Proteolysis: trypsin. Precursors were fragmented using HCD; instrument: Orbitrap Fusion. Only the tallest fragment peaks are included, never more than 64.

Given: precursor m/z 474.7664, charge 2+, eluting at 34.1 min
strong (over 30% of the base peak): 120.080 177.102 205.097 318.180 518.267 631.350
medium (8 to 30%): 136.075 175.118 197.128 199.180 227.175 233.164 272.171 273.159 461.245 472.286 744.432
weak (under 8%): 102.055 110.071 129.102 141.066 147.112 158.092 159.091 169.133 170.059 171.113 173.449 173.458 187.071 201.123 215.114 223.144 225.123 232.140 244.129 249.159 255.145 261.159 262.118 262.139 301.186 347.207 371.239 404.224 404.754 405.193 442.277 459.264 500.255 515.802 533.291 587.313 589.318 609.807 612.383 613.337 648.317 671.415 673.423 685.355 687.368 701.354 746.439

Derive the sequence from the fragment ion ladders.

For precursor m/z 474.7664 and charge 2+: neutral mass 947.518 Da.

y fragments, read from the C-terminus, starting with one water and one proton (19.018):
y1 175.118: +156.100 = R
y2 232.140: +57.022 = G
y4 404.224: +172.084 = a gap that fits A + T (order open)
y5 461.245: +57.021 = G
y6 518.267: +57.022 = G
y7 631.350: +113.083 = L/I
y8 744.432: +113.082 = L/I
End of the y ladder to MH+: 204.09 = a gap that fits F + G (order open)

Reading from the N-terminal end, the b series starts at a proton (1.007):
b2 205.097: +204.090 = a gap that fits F + G (order open)
b3 318.180: +113.083 = L/I

Partial sequence: [204.090]LLGG[172.084]GR. L = Leu or Ile.

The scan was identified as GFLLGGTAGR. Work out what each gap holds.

The gap of 204.090 is GF, calculated 204.090.
The gap of 172.084 is TA, calculated 172.085.
Calculated mass 947.519 Da; observed 947.518 Da.

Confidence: confident
Peak annotations:
  175.118 y1
  232.140 y2
  404.224 y4
  461.245 y5
  518.267 y6
  631.350 y7
  744.432 y8
  205.097 b2
  318.180 b3
  158.092 y1-NH3
  215.114 y2-NH3
  500.255 y6-H2O
  613.337 y7-H2O
  177.102 a2
  171.113 internal-LG
  199.180 internal-LL-CO
  227.175 internal-LL
  233.164 internal-FL-CO
  261.159 internal-FL
  120.080 imm. F